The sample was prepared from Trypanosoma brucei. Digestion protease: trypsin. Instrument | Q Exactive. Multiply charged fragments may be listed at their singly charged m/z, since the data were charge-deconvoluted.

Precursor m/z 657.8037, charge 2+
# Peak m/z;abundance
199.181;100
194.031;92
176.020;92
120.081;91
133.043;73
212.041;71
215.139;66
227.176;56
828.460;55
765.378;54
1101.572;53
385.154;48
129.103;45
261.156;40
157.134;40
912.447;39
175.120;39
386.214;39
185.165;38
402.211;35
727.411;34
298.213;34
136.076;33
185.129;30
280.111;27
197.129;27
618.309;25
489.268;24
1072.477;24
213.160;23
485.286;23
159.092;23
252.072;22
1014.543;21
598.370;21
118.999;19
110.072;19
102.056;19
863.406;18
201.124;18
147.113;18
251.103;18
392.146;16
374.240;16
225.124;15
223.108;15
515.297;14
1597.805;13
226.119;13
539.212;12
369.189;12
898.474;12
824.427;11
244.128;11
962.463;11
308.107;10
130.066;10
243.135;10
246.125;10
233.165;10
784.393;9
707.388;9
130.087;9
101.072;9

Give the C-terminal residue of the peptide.
The residue is lysine (K).

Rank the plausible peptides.
ELC(+57.02)FFEDINK (confidence 99%)

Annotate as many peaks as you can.
147.113 y1 | 261.156 y2 | 374.240 y3 | 489.268 y4 | 618.309 y5 | 765.378 y6 | 912.447 y7 | 1072.477 y8 | 243.135 b2 | 129.103 y1-H2O | 130.087 y1-NH3 | 244.128 y2-NH3 | 225.124 b2-H2O | 385.154 b3-H2O | 102.056 a1 | 215.139 a2 | 392.146 int. FED | 539.212 int. FFED | 120.081 Imm-F | 133.043 Imm-C(cam)

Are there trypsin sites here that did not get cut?
Zero.

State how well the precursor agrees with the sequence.
The m/z should be 657.8054 in theory, so the error is -2.5 ppm.

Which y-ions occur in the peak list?
y1, y2, y3, y4, y5, y6, y7 and y8.

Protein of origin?
Cytosolic coat protein, putative (Tb11.01.6880, Q381R2), residues 51 to 60.